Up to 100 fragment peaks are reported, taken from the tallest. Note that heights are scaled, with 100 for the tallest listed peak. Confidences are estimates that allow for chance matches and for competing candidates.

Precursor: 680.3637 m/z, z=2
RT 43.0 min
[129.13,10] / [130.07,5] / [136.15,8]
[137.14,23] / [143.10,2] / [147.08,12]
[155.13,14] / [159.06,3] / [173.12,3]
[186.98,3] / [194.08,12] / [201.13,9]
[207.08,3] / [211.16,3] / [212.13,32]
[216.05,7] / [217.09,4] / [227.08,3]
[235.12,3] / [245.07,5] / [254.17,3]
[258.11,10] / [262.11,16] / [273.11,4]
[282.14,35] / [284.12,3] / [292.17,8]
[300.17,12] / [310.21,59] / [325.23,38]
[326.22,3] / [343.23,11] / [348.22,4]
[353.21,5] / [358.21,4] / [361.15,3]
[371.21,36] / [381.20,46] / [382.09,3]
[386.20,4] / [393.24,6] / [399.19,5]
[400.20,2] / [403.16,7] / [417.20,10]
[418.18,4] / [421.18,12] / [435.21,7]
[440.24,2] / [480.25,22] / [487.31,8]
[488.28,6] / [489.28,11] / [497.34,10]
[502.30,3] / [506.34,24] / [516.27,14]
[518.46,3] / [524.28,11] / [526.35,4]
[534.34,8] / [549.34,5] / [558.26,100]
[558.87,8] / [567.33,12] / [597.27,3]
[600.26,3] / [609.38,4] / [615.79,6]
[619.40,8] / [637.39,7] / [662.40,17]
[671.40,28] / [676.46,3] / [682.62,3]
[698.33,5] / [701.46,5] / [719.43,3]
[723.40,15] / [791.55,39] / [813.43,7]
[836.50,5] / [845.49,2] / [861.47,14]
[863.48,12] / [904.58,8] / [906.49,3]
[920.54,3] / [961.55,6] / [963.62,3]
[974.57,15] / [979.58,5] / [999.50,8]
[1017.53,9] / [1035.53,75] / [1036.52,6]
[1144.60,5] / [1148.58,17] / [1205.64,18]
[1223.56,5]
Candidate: EDLR(+10)LPEGDLGK(+8)
Conf.: high, 99%
Mods: a heavy SILAC label on R4 and a heavy SILAC label on K12; Monoisotopic mass: 1358.7161 Da; Cleavages seen: 9 of 11; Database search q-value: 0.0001; Residues the ladder does not order: E1-D2, P6-E7
Peak labels: 558.26 = y10++; 1035.53 = b9; 325.23 = y3; 212.13 = y2; 671.40 = precursor-H2O++; 506.34 = b4-H2O; 137.14 = y1-H2O; 480.25 = y5-NH3; 1205.64 = b11; 1148.58 = b10; 723.40 = y7; 155.13 = y1; 194.08 = y2-H2O; 863.48 = b7; 524.28 = b4; 497.34 = y5; 1017.53 = b9-H2O; 619.40 = b5-H2O; 637.39 = b5; 1036.52 = b9 iso1; 836.50 = y8; 245.07 = b2; 358.21 = b3; 920.54 = b8; 227.08 = b2-H2O; 440.24 = y4; 845.49 = b7-H2O

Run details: Organism: Homo sapiens. Proteolysis was carried out with trypsin. Tandem mass spectra were obtained on Orbitrap Ascend by means of HCD fragmentation. Expect fragment mass errors of up to 0.5 m/z.